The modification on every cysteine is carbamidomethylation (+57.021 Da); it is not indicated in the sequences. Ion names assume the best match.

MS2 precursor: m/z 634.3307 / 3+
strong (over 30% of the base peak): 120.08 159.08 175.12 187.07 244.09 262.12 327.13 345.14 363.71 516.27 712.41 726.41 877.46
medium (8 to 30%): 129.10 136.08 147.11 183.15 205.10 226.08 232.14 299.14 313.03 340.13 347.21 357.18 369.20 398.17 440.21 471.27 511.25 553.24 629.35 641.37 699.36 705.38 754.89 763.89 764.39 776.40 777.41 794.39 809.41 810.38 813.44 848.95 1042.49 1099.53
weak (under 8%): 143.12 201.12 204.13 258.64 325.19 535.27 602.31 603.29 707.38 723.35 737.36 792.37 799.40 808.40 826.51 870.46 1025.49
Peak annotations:
- y6, 726.41
- y1, 175.12
- y4, 516.27
- immonium F, 120.08
- EG-CO internal, 159.08
- EG internal, 187.07
- y6^2+, 363.71
- b3, 262.12
- y17^2+, 877.46
- y3, 369.20
- b2, 205.10
- y10, 1099.53
- y14-H2O^2+, 754.89
- y5, 629.35
- y13^2+, 699.36
- y14^2+ isotope, 764.39
- GGLE internal, 357.18
- y16^2+, 848.95
- y14^2+, 763.89
- y7, 813.44
- y2, 232.14
- y8, 870.46
- y4^2+, 258.64
Possible identities: {"FGGLEGLKDNGSPIFHGR": "99%"}
Formula: C85H129N25O25 | Share of listed intensity explained: 51% | From protein: Protein tyrosine phosphatase domain-containing protein 1 (PTPDC1, A2A3K4) | Position in protein: 461-478 | Protein's organism: Homo sapiens | Precursor neutral mass: 1899.970 Da | Order not fixed by the main ion series: G6-K8, D9-N10

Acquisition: The sample under study is from Homo sapiens. For digestion, trypsin was used. The data were collected using HCD fragmentation.